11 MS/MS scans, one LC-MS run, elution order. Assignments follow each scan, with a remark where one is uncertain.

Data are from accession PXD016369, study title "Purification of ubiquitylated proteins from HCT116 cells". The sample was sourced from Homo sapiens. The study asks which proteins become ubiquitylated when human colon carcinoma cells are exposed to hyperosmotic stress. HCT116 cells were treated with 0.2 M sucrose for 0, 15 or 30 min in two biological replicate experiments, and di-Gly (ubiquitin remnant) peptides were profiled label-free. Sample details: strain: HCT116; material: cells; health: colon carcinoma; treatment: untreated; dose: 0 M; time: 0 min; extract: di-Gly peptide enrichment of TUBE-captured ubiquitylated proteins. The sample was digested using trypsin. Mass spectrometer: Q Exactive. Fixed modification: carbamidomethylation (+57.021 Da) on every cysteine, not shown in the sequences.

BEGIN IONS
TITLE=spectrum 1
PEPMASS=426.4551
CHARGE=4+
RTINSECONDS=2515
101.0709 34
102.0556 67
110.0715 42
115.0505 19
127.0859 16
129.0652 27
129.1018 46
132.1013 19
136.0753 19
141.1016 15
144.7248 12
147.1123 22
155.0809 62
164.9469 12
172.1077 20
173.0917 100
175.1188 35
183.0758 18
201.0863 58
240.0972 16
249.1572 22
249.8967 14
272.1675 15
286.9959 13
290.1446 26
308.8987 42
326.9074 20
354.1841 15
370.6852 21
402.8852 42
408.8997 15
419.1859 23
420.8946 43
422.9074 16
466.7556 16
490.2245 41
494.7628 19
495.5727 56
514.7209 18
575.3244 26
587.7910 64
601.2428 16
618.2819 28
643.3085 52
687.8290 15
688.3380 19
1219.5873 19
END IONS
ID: AEQAEADKK[GG]QAEDR
Match confidence: 65%
Next best: AEQAEADK[GG]KQAEDR (35%)
Source protein: Tropomyosin beta chain (TPM2, P07951)
Assignments (top candidate):
m/z 175.1188: y1
m/z 290.1446: y2
m/z 419.1859: y3
m/z 490.2245: y4
m/z 618.2819: y5
m/z 494.7628: y7^2
m/z 587.7910: y9^2
m/z 687.8290: y11^2
m/z 201.0863: b2
m/z 643.3085: y10-H2O^2
m/z 183.0758: b2-H2O
m/z 173.0917: a2
m/z 101.0709: Imm-Q
m/z 102.0556: Imm-E

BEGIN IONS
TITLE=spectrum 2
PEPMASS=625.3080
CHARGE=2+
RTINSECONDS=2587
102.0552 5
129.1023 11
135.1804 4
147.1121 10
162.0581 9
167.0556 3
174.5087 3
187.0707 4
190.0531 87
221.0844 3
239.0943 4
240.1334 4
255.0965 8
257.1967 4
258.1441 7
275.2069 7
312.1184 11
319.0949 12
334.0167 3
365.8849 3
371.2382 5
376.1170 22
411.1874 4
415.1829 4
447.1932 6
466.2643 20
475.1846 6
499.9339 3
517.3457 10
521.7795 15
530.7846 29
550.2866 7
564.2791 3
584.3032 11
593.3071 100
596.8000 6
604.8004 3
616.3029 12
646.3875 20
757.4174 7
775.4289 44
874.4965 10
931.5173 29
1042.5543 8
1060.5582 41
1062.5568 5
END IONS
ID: [Acetyl]-M[Oxidation]EGVEEK[GG]KK
Match confidence: 98%
Source protein: Large ribosomal subunit protein uL30 (RPL7, P18124)
Assignments:
m/z 147.1121: y1
m/z 275.2069: y2
m/z 517.3457: y3
m/z 646.3875: y4
m/z 775.4289: y5
m/z 874.4965: y6
m/z 931.5173: y7
m/z 466.2643: y7^2
m/z 1060.5582: y8
m/z 530.7846: y8^2
m/z 190.0531: b1
m/z 319.0949: b2
m/z 376.1170: b3
m/z 475.1846: b4
m/z 129.1023: y1-H2O
m/z 257.1967: y2-H2O
m/z 757.4174: y5-H2O
m/z 1042.5543: y8-H2O
m/z 521.7795: y8-H2O^2
m/z 255.0965: b2-CH4SO
m/z 312.1184: b3-CH4SO
m/z 411.1874: b4-CH4SO
m/z 162.0581: a1
m/z 447.1932: a4
m/z 593.3071: precursor-CH4SO^2
m/z 616.3029: precursor-H2O^2
m/z 187.0707: EG internal
m/z 371.2382: K[GG]K internal
m/z 415.1829: EGVE internal
m/z 102.0552: Imm-E

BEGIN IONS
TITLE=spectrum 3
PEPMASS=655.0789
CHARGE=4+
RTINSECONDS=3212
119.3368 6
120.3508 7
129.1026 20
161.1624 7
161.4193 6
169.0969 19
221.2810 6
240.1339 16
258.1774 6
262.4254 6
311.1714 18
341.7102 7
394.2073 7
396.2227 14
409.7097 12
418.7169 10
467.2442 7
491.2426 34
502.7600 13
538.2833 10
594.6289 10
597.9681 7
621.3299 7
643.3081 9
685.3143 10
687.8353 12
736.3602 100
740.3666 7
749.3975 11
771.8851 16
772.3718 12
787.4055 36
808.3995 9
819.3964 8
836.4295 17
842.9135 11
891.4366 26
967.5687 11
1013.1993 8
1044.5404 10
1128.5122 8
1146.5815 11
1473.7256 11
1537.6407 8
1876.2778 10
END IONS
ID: APVQPQQSPAAAPGGTDEKPSGK[GG]ER
Match confidence: 85%
Source protein: 26S proteasome non-ATPase regulatory subunit 2 (PSMD2, Q13200)
Assignments:
m/z 787.4055: y6
m/z 394.2073: y6^2
m/z 1044.5404: y8
m/z 687.8353: y12^2
m/z 736.3602: y13^2
m/z 491.2426: y13^3
m/z 771.8851: y14^2
m/z 842.9135: y16^2
m/z 891.4366: y17^2
m/z 594.6289: y17^3
m/z 169.0969: b2
m/z 396.2227: b4
m/z 621.3299: b6
m/z 749.3975: b7
m/z 836.4295: b8
m/z 1146.5815: b12
m/z 819.3964: b8-NH3
m/z 240.1339: PAA internal
m/z 311.1714: PAAA internal

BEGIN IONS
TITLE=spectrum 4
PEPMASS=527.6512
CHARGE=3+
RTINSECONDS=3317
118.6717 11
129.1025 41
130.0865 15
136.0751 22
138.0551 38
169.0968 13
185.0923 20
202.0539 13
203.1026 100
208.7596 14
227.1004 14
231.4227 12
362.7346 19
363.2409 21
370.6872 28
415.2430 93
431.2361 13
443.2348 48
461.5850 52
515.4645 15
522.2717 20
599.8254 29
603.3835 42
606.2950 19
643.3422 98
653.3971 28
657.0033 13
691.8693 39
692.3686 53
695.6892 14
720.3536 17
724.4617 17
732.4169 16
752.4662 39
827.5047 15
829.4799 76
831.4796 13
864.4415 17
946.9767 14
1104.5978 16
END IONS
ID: KKEVPAVPETLK[GG]K
Match confidence: 85%
Source protein: Large ribosomal subunit protein uL30 (RPL7, P18124)
Assignments:
m/z 603.3835: y4
m/z 829.4799: y6
m/z 415.2430: y6^2
m/z 129.1025: b2^2
m/z 653.3971: b6
m/z 752.4662: b7
m/z 130.0865: y1-NH3

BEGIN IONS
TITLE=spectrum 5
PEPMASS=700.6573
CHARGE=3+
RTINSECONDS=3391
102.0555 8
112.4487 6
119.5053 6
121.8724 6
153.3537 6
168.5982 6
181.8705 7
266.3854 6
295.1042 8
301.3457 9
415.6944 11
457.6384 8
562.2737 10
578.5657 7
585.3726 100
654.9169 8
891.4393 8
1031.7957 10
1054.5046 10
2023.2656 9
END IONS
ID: SIRPDNM[Oxidation]SEYSK[GG]QMQR
Match confidence: 90%
Assignments:
m/z 562.2737: y4
m/z 891.4393: y6
m/z 1054.5046: y7
m/z 415.6944: b7^2
m/z 102.0555: Imm-E

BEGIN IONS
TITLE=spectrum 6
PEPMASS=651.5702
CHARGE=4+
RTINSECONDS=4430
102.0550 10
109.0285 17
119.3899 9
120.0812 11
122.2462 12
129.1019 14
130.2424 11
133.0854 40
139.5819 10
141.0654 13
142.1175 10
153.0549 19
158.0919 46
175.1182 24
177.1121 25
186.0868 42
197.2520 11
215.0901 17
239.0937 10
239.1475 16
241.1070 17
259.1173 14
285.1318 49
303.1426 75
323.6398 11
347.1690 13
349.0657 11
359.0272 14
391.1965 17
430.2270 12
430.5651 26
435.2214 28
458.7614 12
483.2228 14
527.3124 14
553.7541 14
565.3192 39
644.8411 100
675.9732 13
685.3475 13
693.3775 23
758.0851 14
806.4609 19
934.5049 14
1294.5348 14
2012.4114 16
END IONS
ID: NAGEIGEMK[GG]DGVPEGAQLQGPVHR
Match confidence: 90%
Source protein: Isoform 2 of Y-box-binding protein 3 (YBX3, P16989-2)
Assignments:
m/z 175.1182: y1
m/z 565.3192: y5
m/z 693.3775: y6
m/z 806.4609: y7
m/z 644.8411: y12^2
m/z 430.2270: y12^3
m/z 186.0868: b2
m/z 158.0919: a2
m/z 102.0550: Imm-E

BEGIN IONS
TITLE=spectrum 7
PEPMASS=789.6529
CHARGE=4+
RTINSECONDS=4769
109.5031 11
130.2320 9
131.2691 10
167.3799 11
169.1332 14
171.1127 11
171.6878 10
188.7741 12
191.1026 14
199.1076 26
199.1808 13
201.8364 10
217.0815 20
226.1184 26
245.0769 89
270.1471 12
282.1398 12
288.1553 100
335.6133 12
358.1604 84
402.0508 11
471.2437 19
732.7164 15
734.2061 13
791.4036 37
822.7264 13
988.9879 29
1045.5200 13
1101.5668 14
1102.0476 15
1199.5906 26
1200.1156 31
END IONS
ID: DEILPTTPISEQKGGK[GG]PEPPAM[Oxidation]PQPVPTA
Match confidence: 30%
Next best: DEILPTTPISEQK[GG]GGKPEPPAM[Oxidation]PQPVPTA (30%)
Assignments (top candidate):
m/z 191.1026: y2
m/z 288.1553: y3
m/z 245.0769: b2
m/z 358.1604: b3
m/z 471.2437: b4
m/z 270.1471: y3-H2O
m/z 217.0815: a2
m/z 171.1127: PT-CO internal
m/z 199.1076: PT internal
m/z 226.1184: PQ internal

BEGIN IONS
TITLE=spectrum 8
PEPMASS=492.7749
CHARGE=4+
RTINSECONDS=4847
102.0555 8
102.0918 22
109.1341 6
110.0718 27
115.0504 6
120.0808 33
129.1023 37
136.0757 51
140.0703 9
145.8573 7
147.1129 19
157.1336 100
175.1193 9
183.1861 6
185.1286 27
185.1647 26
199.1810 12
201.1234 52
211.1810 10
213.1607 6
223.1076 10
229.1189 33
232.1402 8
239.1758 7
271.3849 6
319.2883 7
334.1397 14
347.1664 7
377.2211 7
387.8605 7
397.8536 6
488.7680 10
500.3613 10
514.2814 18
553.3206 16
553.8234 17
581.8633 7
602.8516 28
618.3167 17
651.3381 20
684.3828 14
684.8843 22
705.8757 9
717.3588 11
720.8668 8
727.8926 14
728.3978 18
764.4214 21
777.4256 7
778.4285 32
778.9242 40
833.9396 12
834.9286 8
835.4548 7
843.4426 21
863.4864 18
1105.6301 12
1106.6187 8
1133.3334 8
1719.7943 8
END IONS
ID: ALVETSYVK[GG]VLHHMVK
Match confidence: 99%
Source protein: Melanoma-associated antigen 3 (MAGEA3, P43357)
Assignments:
m/z 147.1129: y1
m/z 377.2211: y3
m/z 651.3381: y5
m/z 764.4214: y6
m/z 863.4864: y7
m/z 1105.6301: y8
m/z 553.3206: y8^2
m/z 602.8516: y9^2
m/z 684.3828: y10^2
m/z 778.4285: y12^2
m/z 185.1286: b2
m/z 514.2814: b5
m/z 727.8926: b12^2
m/z 129.1023: y1-H2O
m/z 833.9396: y13-H2O^2
m/z 157.1336: a2
m/z 185.1647: LV-CO internal
m/z 201.1234: VE-CO internal
m/z 213.1607: LV internal
m/z 229.1189: VE internal
m/z 102.0555: Imm-E
m/z 110.0718: Imm-H
m/z 136.0757: Imm-Y
m/z 553.8234: y8^2+i
m/z 684.8843: y10^2+i
m/z 728.3978: b12^2+i
m/z 778.9242: y12^2+i

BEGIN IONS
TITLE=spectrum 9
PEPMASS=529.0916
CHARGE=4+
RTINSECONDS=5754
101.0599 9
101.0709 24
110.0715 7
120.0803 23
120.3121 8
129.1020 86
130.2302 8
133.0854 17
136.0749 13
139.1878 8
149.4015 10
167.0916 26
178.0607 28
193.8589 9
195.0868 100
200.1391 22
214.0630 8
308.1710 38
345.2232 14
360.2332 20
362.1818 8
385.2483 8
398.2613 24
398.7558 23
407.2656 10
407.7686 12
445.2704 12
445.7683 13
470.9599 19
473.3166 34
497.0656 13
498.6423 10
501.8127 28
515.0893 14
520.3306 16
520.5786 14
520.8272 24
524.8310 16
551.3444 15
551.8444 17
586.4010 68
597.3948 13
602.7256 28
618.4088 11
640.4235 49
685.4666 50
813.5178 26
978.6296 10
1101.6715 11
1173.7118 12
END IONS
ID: GHLLGRLAAIVAKQVLLGRK
Match confidence: 99%
Source protein: Large ribosomal subunit protein uL13 (RPL13A, P40429)
Assignments:
m/z 360.2332: y3
m/z 473.3166: y4
m/z 586.4010: y5
m/z 685.4666: y6
m/z 813.5178: y7
m/z 407.2656: y7^2
m/z 602.7256: y17^3
m/z 640.4235: y18^3
m/z 195.0868: b2
m/z 308.1710: b3
m/z 445.2704: b9^2
m/z 501.8127: b10^2
m/z 1101.6715: b11
m/z 551.3444: b11^2
m/z 129.1020: y1-H2O
m/z 398.7558: y7-NH3^2
m/z 167.0916: a2
m/z 524.8310: precursor-NH3^4
m/z 200.1391: AK internal
m/z 101.0709: Imm-Q
m/z 110.0715: Imm-H
m/z 445.7683: b9^2+i
m/z 551.8444: b11^2+i

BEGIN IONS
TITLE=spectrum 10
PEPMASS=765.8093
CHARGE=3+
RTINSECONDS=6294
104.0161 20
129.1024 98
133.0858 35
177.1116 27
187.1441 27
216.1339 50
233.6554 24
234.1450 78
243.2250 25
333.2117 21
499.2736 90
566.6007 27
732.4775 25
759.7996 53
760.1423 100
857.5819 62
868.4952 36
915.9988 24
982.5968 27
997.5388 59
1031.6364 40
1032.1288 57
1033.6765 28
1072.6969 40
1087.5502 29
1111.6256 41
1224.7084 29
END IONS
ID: GSLARAALQELLSKGLIKLVSK
Match confidence: 90%
Source protein: Small ribosomal subunit protein eS25 (RPS25, P62851)
Assignments:
m/z 234.1450: y2
m/z 333.2117: y3
m/z 857.5819: y8
m/z 1072.6969: y10
m/z 868.4952: b9
m/z 997.5388: b10
m/z 499.2736: b10^2
m/z 1031.6364: b20^2
m/z 129.1024: y1-H2O
m/z 216.1339: y2-H2O
m/z 759.7996: precursor-H2O^3
m/z 1032.1288: b20^2+i

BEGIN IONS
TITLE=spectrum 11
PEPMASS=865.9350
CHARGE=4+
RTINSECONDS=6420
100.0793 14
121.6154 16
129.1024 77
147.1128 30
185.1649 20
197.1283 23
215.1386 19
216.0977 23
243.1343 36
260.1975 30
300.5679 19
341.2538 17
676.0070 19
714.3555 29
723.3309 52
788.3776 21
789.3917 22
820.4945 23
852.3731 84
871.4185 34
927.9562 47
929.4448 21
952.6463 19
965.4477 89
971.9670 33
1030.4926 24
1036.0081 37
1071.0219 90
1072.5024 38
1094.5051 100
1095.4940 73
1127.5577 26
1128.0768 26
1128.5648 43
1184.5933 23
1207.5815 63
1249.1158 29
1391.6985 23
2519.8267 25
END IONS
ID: IVKPNGEK[GG]PDEFESGISQALLELEM[Oxidation]NSDLK
Match confidence: 80%
Next best: IVK[GG]PNGEKPDEFESGISQALLELEM[Oxidation]NSDLK (10%)
Source protein: Small ribosomal subunit protein eS7 (RPS7, P62081)
Assignments (top candidate):
m/z 147.1128: y1
m/z 260.1975: y2
m/z 723.3309: y6
m/z 852.3731: y7
m/z 965.4477: y8
m/z 1094.5051: y9
m/z 1207.5815: y10
m/z 1391.6985: y12
m/z 341.2538: b3
m/z 871.4185: b15^2
m/z 927.9562: b16^2
m/z 1071.0219: b19^2
m/z 714.3555: b19^3
m/z 1127.5577: b20^2
m/z 129.1024: y1-H2O
m/z 788.3776: y7-CH4SO
m/z 185.1649: a2
m/z 215.1386: LE-CO internal
m/z 216.0977: SQ internal
m/z 243.1343: LE internal